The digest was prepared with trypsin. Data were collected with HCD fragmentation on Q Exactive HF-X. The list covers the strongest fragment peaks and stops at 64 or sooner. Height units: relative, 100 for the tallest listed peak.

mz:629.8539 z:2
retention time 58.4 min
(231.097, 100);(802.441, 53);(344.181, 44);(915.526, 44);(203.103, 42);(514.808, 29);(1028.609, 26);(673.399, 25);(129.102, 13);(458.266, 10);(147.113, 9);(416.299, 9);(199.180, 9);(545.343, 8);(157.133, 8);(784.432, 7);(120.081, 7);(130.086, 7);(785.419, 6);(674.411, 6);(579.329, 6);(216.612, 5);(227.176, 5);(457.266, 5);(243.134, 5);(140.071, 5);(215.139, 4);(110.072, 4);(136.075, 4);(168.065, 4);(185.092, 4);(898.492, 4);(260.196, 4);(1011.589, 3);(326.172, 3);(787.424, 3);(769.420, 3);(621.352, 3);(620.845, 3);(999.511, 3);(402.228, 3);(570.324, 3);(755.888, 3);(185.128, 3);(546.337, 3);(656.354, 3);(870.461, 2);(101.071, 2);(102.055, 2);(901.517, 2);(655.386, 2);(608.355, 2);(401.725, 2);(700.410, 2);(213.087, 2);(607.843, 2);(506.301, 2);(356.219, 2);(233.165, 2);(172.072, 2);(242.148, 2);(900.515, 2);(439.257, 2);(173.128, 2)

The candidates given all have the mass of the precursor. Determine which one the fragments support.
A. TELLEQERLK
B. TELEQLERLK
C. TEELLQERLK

A, peptide TELLEQERLK. Ion types: b and y; matched: 16 for A, 12 for B and 10 for C.

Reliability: near certain
Fragment matches:
231.097,b2
802.441,y6
344.181,b3
915.526,y7
203.103,a2
514.808,y8^2+
1028.609,y8
673.399,y5
129.102,y1-H2O
458.266,y7^2+
147.113,y1
416.299,y3
199.180,internal LL-CO
545.343,y4
784.432,y6-H2O
130.086,y1-NH3
785.419,y6-NH3
579.329,y9^2+
227.176,internal LL
457.266,b4
243.134,internal EL
215.139,internal EL-CO
898.492,y7-NH3
260.196,y2
1011.589,y8-NH3
326.172,b3-H2O
621.352,parent-H2O^2+ 13C
620.845,parent-H2O^2+
999.511,b8
570.324,y9-H2O^2+
101.071,Q immonium
102.055,E immonium
655.386,y5-H2O
401.725,y6^2+
213.087,b2-H2O
356.219,internal ELL
439.257,b4-H2O